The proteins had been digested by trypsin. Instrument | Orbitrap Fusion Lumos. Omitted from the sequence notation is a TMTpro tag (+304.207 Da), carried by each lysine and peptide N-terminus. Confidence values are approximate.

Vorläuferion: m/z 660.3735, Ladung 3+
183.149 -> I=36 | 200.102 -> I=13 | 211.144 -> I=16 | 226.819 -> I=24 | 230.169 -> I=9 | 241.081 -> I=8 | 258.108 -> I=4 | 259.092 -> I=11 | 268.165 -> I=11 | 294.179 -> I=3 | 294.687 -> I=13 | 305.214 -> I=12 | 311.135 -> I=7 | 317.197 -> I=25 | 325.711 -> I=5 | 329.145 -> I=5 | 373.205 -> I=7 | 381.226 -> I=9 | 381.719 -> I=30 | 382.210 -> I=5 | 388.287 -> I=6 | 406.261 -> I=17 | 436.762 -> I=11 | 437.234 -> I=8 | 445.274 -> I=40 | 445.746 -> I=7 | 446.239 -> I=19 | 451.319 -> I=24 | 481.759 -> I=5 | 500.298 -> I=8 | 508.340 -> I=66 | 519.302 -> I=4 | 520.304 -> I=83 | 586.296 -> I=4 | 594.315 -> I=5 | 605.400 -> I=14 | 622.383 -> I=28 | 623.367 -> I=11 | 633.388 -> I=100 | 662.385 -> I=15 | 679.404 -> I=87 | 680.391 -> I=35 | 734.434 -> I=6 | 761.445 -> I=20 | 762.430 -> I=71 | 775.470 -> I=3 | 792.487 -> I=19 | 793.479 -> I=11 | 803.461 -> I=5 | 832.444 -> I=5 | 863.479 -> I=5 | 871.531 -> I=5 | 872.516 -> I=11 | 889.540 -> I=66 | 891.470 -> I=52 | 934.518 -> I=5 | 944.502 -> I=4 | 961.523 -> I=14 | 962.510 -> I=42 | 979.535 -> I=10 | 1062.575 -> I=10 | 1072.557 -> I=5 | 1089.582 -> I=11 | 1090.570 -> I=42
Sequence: TNLQ[Deamidated]EAQPLGNGK (0.98)
Formula: C73[13C]14H145N19[15N]4O28; Theoretical neutral mass: 1978.0981 Da; Mass error: +0.3 ppm; Intensity explained: 72%; Cleavages seen: 12 of 12; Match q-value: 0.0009; Neutral mass: 1978.099 Da; Residues the ladder does not order: none
Assigned peaks: b3 at 633.388 | y4 at 679.404 | b2 at 520.304 | b4 at 762.430 | y6 at 889.540 | y2 at 508.340 | b5 at 891.470 | b7 at 1090.570 | b6 at 962.510 | y6^2 at 445.274 | internal PL-CO at 183.149 | y3 at 622.383 | y1 at 451.319 | y5 at 792.487 | b1 at 406.261 | internal PL at 211.144 | internal AQ at 200.102 | tag ion at 305.214 | internal Q[Deamidated]E at 259.092 | y6-NH3 at 872.516 | y6-NH3^2 at 436.762 | internal PLG at 268.165 | a7 at 1062.575 | internal Q[Deamidated]E-H2O at 241.081 | internal EAQ-H2O at 311.135 | a4 at 734.434 | internal EAQ at 329.145 | a5 at 863.479 | internal PLGN at 382.210 | a6 at 934.518 | b7-H2O at 1072.557 | b6-H2O at 944.502